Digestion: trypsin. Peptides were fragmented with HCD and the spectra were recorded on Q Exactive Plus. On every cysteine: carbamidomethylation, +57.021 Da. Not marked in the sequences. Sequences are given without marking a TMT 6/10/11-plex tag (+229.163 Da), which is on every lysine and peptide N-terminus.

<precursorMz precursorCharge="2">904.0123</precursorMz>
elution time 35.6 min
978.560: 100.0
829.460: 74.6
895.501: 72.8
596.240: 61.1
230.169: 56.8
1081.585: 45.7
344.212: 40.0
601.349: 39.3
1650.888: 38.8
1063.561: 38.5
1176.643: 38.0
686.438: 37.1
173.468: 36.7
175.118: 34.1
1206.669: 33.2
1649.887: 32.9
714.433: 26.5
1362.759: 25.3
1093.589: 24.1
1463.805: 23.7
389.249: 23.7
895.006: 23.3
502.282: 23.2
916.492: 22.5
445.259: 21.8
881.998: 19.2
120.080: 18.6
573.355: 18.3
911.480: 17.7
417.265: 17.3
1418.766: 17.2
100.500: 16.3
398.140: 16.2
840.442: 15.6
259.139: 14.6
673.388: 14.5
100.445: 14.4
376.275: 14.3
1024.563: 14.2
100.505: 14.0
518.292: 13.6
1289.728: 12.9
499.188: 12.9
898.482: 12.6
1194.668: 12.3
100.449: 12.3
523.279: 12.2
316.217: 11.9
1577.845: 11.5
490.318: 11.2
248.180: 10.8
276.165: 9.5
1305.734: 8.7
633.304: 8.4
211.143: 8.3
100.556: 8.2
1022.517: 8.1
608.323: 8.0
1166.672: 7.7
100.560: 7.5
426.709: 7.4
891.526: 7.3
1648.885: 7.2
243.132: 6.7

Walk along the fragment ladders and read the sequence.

A precursor at m/z 904.0123 with charge 2+ means a neutral mass of 1806.010 Da.

y ladder, starting at 19.018 for water plus a proton, read from the C-terminus:
y1 175.118: +156.100 = R
y2 276.165: +101.047 = T
y3 389.249: +113.084 = L/I
y4 518.292: +129.043 = E
y(n) 891.526: +373.234 = an unresolved gap
y(n) 978.560: +87.034 = S
y(n) 1093.589: +115.029 = D
y(n) 1206.669: +113.080 = L/I
y(n) 1305.734: +99.065 = V
y(n) 1362.759: +57.025 = G
y(n) 1463.805: +101.046 = T
Gap from the last y ion to MH+: 343.21 = N with the terminal +229.16

b series, N-terminal residue first, counted from a proton (1.007):
b1 344.212: +343.205 = N with the terminal +229.16
b2 445.259: +101.047 = T
b3 502.282: +57.023 = G
b4 601.349: +99.067 = V
b5 714.433: +113.084 = L/I
b6 829.460: +115.027 = D
b7 916.492: +87.032 = S
b8 1063.561: +147.069 = F
b9 1176.643: +113.082 = L/I
b10 1289.728: +113.085 = L/I
b11 1418.766: +129.038 = E
Remainder from the last b ion to MH+ minus water: 370.24 = an unresolved gap

Peptide matched to the spectrum: NTGVLDSFLIEITR, computed mass 1806.009 Da. The steps do not tell L from I, so the letters chosen there are not shown by the ladders.

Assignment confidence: very high
Annotated peaks:
immonium F 120.080
y1 175.118
tag ion 230.169
int. IE 243.132
y2-NH3 259.139
y2 276.165
a1 316.217
b1 344.212
y3 389.249
a2 417.265
b2 445.259
b3 502.282
y4 518.292
a4 573.355
b4 601.349
a5 686.438
b5 714.433
b6 829.460
y7 891.526
precursor-H2O++ 895.006
precursor-NH3++ 895.501
b7-H2O 898.482
b7 916.492
y8 978.560
b8 1063.561
y9 1093.589
b9 1176.643
y10 1206.669
b10 1289.728
y11 1305.734
y12 1362.759
b11 1418.766
y13 1463.805